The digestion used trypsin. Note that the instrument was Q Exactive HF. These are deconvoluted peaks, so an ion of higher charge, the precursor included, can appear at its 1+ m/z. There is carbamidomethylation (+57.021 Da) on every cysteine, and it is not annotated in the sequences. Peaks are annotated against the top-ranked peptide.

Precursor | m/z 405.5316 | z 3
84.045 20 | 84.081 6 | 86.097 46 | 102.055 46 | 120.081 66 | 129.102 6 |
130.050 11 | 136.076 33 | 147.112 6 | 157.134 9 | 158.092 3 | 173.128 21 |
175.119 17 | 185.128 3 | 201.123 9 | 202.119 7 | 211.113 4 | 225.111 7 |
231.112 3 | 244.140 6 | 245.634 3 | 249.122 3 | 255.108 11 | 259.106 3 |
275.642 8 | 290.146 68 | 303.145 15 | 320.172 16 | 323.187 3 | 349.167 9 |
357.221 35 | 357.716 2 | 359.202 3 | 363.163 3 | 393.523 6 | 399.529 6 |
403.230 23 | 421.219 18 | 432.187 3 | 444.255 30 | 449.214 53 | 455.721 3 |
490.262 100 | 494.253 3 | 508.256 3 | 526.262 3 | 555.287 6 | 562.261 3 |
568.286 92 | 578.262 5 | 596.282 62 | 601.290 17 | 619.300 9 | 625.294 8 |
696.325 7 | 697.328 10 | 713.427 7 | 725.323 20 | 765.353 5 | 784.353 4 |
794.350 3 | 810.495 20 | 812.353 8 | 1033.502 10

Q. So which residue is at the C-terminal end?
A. R, arginine.

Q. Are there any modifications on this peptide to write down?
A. Reportable modification: yes; formylation on S8.

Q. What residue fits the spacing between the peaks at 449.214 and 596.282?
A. The gap comes to 147.068. The residue that fits is phenylalanine (F), residue mass 147.068.

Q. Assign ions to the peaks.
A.
Imm-E-H2O: 84.05
Imm-L/I: 86.10
Imm-E: 102.06
Imm-F: 120.08
Imm-Y: 136.08
y1-NH3+: 158.09
internal-SI-CO: 173.13
y1+: 175.12
internal-SI: 201.12
y3++: 202.12
b3++: 225.11
y4++: 245.63
y2+: 290.15
b2-NH3+: 303.15
b2+: 320.17
b5++: 363.16
prec-H2O+++: 399.53
y3+: 403.23
a3+: 421.22
b3-NH3+: 432.19
b3+: 449.21
y4+: 490.26
y8++: 526.26
internal-REFE: 562.26
a4+: 568.29
b4+: 596.28
y5-H2O+: 601.29
y5+: 619.30
a5+: 697.33
b5+: 725.32
b6-H2O+: 794.35
b6+: 812.35
y8-H2O+: 1033.50

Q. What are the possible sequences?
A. YREFESIS(fo)R
Match confidence: probable
Alternatives: nothing close

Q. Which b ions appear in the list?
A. b2, b3, b4, b5 and b6.

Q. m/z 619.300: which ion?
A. m/z 619.300 corresponds to y5+, i.e. the last 5 residues (ESISR), charge 1+.

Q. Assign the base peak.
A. m/z 490.262 represents y4+, namely the last 4 residues (SISR), charge 1+.

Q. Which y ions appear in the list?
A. y1, y2, y3, y4, y5 and y8.